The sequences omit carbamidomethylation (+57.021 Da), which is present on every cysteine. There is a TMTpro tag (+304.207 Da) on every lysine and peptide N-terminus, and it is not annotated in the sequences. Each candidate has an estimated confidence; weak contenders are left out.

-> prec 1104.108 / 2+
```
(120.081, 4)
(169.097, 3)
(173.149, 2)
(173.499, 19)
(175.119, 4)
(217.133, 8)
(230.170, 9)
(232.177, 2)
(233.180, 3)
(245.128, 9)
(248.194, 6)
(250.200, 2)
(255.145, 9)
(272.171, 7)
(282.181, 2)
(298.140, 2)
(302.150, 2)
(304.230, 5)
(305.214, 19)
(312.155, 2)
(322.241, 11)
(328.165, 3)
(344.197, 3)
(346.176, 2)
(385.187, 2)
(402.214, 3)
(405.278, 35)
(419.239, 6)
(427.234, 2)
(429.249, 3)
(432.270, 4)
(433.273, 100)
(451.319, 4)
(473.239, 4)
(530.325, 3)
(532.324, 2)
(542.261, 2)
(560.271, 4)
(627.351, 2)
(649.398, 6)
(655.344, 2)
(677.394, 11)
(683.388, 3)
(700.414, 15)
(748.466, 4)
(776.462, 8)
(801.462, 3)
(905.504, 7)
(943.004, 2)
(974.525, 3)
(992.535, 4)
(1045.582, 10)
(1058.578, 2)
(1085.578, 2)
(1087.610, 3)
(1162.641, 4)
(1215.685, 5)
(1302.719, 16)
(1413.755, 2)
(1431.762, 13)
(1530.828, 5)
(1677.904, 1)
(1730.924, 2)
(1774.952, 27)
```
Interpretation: QPFVESLGPFTPAIFPR, 99%
Mods: only the fixed ones
Calculated mass: 2206.2111 Da
Intensity explained: 82%
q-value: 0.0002
Neutral mass: 2206.201 Da
Order taken from the database: L7-G8, P9-F10, P12-A13
Peak annotations:
120.081 immonium F
169.097 int. PA
175.119 y1+
217.133 int. PF-CO
245.128 int. PF
255.145 y2-NH3+
272.171 y2+
282.181 int. PAI
302.150 int. GPF
305.214 tag ion
328.165 int. PFT-H2O
344.197 int. PFV
346.176 int. PFT
402.214 y3-NH3+
405.278 a1+
419.239 y3+
429.249 int. PAIF
433.273 b1+
473.239 int. PFVE
530.325 b2+
532.324 y4+
560.271 int. PFVES
627.351 int. PFTPAI
649.398 a3+
677.394 b3+
683.388 y6-NH3+
700.414 y6+
748.466 a4+
776.462 b4+
801.462 y7+
905.504 b5+
974.525 b6-H2O+
992.535 b6+
1045.582 y9+
1085.578 y10-NH3+
1087.610 b7-H2O+
1162.641 b8+
1215.685 y11+
1302.719 y12+
1413.755 y13-H2O+
1431.762 y13+
1530.828 y14+
1677.904 y15+
1774.952 y16+

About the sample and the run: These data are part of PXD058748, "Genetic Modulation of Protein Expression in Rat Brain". Sampled organism(s): Rattus norvegicus. Sample details: material: whole brain. Enzymatic digestion was performed using trypsin. Peptides were fragmented with HCD and the spectra were recorded on Orbitrap Fusion.